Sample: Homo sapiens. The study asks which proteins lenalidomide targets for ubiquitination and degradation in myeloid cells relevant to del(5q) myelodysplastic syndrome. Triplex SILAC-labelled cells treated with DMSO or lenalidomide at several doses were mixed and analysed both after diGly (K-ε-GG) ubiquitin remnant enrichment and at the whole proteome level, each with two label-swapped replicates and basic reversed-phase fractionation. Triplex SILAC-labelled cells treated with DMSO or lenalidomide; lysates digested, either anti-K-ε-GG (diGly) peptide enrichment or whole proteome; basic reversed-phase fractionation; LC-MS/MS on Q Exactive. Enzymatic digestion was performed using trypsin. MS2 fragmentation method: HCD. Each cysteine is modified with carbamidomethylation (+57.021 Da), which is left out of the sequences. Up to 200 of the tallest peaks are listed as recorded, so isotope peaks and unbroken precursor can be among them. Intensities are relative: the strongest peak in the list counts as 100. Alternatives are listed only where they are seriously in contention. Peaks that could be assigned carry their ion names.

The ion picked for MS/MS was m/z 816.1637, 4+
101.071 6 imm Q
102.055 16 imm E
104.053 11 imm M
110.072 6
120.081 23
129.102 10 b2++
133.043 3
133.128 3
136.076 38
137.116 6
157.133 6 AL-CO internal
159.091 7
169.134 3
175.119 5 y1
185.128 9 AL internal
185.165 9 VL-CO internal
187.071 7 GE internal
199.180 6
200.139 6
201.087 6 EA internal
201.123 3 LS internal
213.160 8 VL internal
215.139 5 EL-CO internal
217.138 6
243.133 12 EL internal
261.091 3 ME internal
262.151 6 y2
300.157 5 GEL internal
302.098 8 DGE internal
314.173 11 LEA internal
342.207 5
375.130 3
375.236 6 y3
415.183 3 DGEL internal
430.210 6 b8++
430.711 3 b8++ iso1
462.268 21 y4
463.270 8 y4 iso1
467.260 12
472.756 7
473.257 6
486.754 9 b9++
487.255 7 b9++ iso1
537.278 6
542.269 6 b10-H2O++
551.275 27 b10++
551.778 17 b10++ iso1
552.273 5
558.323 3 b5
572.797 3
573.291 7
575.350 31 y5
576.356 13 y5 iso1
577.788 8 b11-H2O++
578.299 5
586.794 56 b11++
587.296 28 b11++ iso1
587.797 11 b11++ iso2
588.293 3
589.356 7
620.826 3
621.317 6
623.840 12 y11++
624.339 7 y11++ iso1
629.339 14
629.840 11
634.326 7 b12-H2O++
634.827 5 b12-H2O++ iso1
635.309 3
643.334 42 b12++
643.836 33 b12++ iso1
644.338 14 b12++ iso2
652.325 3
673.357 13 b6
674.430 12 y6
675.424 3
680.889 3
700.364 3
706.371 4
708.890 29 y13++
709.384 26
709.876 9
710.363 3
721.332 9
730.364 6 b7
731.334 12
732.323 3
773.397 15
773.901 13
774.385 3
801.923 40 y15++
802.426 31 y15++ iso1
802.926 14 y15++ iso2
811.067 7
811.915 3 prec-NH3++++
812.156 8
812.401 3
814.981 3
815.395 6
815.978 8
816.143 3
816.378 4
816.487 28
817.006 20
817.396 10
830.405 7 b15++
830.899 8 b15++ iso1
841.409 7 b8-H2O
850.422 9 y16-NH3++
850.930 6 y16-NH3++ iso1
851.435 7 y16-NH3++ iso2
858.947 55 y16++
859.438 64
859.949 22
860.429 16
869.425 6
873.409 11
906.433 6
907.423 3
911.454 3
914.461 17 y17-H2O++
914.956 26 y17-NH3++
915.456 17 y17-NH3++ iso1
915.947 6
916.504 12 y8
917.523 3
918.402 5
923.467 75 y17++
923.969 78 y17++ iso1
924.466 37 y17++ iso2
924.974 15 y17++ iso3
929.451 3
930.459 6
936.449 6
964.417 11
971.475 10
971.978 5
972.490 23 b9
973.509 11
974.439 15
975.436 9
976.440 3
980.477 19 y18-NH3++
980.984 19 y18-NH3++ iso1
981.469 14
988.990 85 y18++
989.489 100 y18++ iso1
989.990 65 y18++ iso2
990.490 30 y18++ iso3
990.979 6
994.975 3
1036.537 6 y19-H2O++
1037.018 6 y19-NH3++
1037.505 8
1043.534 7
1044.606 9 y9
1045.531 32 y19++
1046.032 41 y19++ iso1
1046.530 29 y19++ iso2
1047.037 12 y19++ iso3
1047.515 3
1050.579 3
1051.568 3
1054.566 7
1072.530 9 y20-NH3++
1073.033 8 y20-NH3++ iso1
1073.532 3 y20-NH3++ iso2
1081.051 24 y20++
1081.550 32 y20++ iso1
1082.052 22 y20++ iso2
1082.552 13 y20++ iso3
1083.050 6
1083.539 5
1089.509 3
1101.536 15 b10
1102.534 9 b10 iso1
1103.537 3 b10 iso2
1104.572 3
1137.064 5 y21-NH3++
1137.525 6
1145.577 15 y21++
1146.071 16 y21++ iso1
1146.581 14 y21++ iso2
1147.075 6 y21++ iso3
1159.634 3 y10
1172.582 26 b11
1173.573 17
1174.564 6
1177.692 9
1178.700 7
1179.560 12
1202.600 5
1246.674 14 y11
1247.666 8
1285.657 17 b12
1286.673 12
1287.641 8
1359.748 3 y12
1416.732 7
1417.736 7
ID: KKDSVDGELEALMENGEGLSDKNQVLSLSR
Estimated confidence: almost certain, 99%
Also possible: none
Modified residues: none
Monoisotopic mass: 3260.6194 Da
Explained intensity: 69%
Source protein: Histone-lysine N-methyltransferase SETD2 (SETD2, Q9BYW2)
Residues: 1711-1740
Neutral mass: 3260.626 Da
Order taken from the database: D3-V5, G16-E17, N23-Q24